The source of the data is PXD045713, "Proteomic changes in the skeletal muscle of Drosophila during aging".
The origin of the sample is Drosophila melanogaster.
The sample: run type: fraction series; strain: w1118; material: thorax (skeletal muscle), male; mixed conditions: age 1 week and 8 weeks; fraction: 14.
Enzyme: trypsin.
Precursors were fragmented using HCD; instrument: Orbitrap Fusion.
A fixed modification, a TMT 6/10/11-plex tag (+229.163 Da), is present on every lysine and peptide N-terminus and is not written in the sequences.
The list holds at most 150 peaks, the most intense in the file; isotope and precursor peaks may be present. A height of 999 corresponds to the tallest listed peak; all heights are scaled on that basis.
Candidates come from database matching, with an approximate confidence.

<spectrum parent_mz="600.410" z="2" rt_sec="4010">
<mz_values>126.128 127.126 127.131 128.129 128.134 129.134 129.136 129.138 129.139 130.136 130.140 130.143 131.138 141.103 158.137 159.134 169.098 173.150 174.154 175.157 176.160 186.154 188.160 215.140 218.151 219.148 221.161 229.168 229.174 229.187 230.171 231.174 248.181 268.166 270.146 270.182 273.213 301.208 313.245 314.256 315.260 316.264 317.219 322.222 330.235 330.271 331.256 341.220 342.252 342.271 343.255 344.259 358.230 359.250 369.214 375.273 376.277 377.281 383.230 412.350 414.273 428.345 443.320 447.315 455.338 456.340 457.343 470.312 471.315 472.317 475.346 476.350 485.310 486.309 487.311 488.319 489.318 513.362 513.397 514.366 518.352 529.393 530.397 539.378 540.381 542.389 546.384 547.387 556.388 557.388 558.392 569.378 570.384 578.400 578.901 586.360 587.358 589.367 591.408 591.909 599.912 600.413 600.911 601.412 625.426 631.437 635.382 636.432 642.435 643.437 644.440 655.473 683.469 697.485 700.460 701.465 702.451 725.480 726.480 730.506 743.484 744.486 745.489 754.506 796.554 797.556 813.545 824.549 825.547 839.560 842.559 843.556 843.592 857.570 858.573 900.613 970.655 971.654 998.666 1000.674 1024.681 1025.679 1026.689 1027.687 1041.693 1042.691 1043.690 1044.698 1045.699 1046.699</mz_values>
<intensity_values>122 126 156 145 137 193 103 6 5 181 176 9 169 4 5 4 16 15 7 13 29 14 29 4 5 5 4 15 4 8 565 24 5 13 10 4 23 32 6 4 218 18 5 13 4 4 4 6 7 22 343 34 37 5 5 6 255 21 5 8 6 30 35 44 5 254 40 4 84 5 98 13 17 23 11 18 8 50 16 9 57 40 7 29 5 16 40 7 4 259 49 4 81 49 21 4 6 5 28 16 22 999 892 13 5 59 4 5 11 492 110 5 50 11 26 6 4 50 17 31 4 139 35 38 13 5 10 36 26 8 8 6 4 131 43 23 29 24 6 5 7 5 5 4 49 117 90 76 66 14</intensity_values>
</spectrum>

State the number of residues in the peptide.
Number of residues: 7.

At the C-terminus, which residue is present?
Lysine, i.e. K.

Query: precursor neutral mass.
Taking the proton mass 1.00728 off the m/z and then multiplying by 2 gives 1198.805 Da.

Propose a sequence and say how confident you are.
ILTPAVK
Confidence: 0.99

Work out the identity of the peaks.
y1: 376.277
y2: 475.346
y3: 546.384
y4: 643.437
y4++: 322.222
y5: 744.486
y6: 857.570
b1: 343.255
b2: 456.340
b3: 557.388
b5: 725.480
b6: 824.549
y1-NH3: 359.250
y4-H2O: 625.426
y6-H2O: 839.560
b3-H2O: 539.378
b4-H2O: 636.432
a1: 315.260
a2: 428.345
a3: 529.393
a5: 697.485
a6: 796.554
p-H2O++: 591.408
p++: 600.413
int(PA-CO): 141.103
int(PA): 169.098
int(LT): 215.140
int(PAV): 268.166
int(TPA): 270.146
int(TPAV): 369.214
int(LTPA): 383.230
whole tag: 230.171
tag reporter: 126.128
tag reporter: 127.126
tag reporter: 127.131
tag reporter: 128.129
tag reporter: 128.134
tag reporter: 129.134
tag reporter: 129.136
tag reporter: 129.138
tag reporter: 129.139
tag reporter: 130.136
tag reporter: 130.140
tag reporter: 130.143
tag reporter: 131.138
whole tag M+1: 231.174
a1 M+1: 316.264
b1 M+1: 344.259
y1 M+1: 377.281
b2 M+1: 457.343
y2 M+1: 476.350
a3 M+1: 530.397
b3-H2O M+1: 540.381
y3 M+1: 547.387
b3 M+1: 558.392
p-H2O++ M+1: 591.909
p++ M+1: 600.911
p++ M+2: 601.412
y4 M+1: 644.440
b5 M+1: 726.480
y5 M+1: 745.489
a6 M+1: 797.556
b6 M+1: 825.547
y6 M+1: 858.573

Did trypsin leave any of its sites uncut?
Missed sites: 0.

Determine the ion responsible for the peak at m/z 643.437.
That's y4 at m/z 643.437, in other words the last 4 residues (PAVK), charge 1+.

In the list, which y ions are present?
y1, y2, y3, y4, y5 and y6.

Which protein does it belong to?
Phosphoenolpyruvate carboxykinase [GTP] (Pepck2, Q7JXB5), residues 38 to 44.